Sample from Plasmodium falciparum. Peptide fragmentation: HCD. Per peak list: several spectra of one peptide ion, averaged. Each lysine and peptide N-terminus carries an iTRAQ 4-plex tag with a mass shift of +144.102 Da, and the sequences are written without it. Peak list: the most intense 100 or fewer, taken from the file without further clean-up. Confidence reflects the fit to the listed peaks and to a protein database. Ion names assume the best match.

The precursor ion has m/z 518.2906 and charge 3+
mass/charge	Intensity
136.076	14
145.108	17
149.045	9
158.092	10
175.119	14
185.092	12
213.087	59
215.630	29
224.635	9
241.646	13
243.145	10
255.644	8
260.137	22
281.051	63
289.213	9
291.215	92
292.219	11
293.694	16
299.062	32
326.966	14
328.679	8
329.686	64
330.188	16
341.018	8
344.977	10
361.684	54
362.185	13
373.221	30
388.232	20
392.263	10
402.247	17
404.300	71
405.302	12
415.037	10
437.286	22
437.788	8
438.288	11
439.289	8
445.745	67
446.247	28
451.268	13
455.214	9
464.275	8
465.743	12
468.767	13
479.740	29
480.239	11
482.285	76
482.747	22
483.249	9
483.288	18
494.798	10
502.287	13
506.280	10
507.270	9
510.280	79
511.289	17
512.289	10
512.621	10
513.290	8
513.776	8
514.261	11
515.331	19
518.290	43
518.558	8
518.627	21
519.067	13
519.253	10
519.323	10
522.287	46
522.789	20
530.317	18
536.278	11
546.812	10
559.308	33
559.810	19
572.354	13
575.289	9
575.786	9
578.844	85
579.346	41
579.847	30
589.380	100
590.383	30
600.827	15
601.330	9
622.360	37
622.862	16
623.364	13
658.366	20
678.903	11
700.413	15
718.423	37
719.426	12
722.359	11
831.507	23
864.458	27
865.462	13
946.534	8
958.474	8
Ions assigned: 291.215 y1, 404.300 y2, 589.380 y4, 718.423 y5, 831.507 y6, 946.534 y7, 260.137 b1, 373.221 b2, 510.280 b3, 255.644 b3++, 722.359 b5, 361.684 b5++, 482.747 b7++, 575.289 b9++, 515.331 y3-NH3, 572.354 y4-NH3, 700.413 y5-H2O, 482.285 a3, 518.290 p+++, 455.214 PDLE internal, 145.108 cleaved tag, 292.219 y1 isotope, 362.185 b5++ isotope, 405.302 y2 isotope, 483.249 b7++ isotope, 483.288 a3 isotope, 511.289 b3 isotope, 512.289 b3 2nd isotope, 518.627 p+++ isotope, 575.786 b9++ isotope, 590.383 y4 isotope, 719.426 y5 isotope
What it could be:
#1 DLHPDLEGQLK (confidence 0.99)
Elemental formula: C63[13C]6H113N17[15N]2O21 | Theoretical neutral mass: 1551.8500 Da | Bond coverage: 9 of 10